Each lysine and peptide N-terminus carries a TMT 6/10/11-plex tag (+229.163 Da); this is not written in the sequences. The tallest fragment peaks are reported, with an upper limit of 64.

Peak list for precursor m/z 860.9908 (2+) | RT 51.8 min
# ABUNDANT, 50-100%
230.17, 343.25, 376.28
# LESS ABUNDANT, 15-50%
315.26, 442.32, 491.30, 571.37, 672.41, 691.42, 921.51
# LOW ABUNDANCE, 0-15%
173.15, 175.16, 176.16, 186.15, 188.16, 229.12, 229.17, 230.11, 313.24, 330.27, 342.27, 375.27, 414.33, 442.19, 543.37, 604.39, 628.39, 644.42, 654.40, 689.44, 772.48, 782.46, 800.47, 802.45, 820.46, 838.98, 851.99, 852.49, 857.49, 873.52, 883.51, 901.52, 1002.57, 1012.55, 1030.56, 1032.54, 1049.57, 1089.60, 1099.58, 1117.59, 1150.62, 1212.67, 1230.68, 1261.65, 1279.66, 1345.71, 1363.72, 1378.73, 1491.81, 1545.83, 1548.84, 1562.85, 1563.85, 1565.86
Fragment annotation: cleaved tag = 230.17 | y1 = 376.28 | b1 = 343.25 | b3 = 571.37 | a1 = 315.26 | b2 = 442.32 | y4 = 691.42 | y2 = 491.30 | y6 = 921.51 | b4 = 672.41 | b5 = 800.47 | b7 = 1030.56 | y8 = 1150.62 | y10 = 1378.73 | b10 = 1345.71 | y5 = 820.46 | y9 = 1279.66 | b8 = 1117.59 | b6 = 901.52 | y3 = 604.39 | a3 = 543.37 | prec-NH3++ = 852.49 | y7 = 1049.57 | prec-H2O++ = 851.99 | a2 = 414.33 | a5 = 772.48 | b8-H2O = 1099.58 | a4 = 644.42 | y7-NH3 = 1032.54 | b9-H2O = 1212.67 | b5-H2O = 782.46 | b7-H2O = 1012.55 | b4-H2O = 654.40 | y9-H2O = 1261.65 | a7 = 1002.57 | b6-H2O = 883.51 | TQ internal = 230.11 | b9 = 1230.68 | y5-H2O = 802.45 | a6 = 873.52 | VE internal = 229.12 | a8 = 1089.60
Peptide candidates:
1) IVETQTESIDK (confidence 99%)
Calculated mass: 1719.9660 Da
Share of listed intensity explained: 88%
Cleavages seen: 10 of 10
From protein: Amino acid transporter (Eaat1, A0A6H2EJK0)
Position in protein: 125-135
Organism: Drosophila melanogaster
Neutral mass: 1719.967 Da
Stretches of unproven order: none

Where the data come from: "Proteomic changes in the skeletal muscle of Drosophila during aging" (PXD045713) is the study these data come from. In terms of species, the sample is from Drosophila melanogaster. The study asks how the skeletal muscle proteome of Drosophila changes with age, as part of work on the ubiquitin-conjugating enzyme UBE2D/eff in proteostasis. Thoraces from young (1-week) and old (8-week) male w1118 flies (5 biological replicates each) were TMT-labelled, pooled and fractionated, so every run holds all samples. enzyme=trypsin. Instrument: Orbitrap Fusion (fragmentation by HCD).